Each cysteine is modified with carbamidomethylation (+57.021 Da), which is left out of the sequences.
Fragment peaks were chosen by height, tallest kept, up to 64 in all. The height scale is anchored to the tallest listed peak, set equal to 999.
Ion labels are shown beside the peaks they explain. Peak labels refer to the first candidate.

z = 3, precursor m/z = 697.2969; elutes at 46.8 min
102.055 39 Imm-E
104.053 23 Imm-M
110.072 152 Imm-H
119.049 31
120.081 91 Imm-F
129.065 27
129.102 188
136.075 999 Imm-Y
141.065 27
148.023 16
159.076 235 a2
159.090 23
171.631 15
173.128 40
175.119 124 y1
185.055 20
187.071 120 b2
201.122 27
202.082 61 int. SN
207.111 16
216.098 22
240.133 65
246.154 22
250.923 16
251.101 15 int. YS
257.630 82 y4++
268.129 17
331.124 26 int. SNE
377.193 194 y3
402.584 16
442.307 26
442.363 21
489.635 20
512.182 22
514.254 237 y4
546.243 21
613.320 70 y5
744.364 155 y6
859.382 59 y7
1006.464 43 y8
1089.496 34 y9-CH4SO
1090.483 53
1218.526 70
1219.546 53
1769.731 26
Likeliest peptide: DAYSNEKEM(ox)FDMVHAMR
Match probability: 0.99
Could also be: none in contention
Modified residues: oxidation on M9; Error: -0.7 ppm; Matched intensity: 75%; Backbone bonds with an ion: 8 of 16; Protein: Fructose-bisphosphate aldolase class 1 (fda, A0AA87NQC8); Observed mass: 2088.869 Da; Order taken from the database: D1-A2, Y3-M9, A15-M16

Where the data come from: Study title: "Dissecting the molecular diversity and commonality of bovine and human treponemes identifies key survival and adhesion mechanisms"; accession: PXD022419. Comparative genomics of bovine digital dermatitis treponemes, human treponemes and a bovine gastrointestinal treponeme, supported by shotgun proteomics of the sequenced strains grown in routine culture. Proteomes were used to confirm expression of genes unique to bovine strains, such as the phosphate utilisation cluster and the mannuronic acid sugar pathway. Sample conditions: material: cell pellet. The sample was digested using trypsin. Mass spectrometer used: Q Exactive.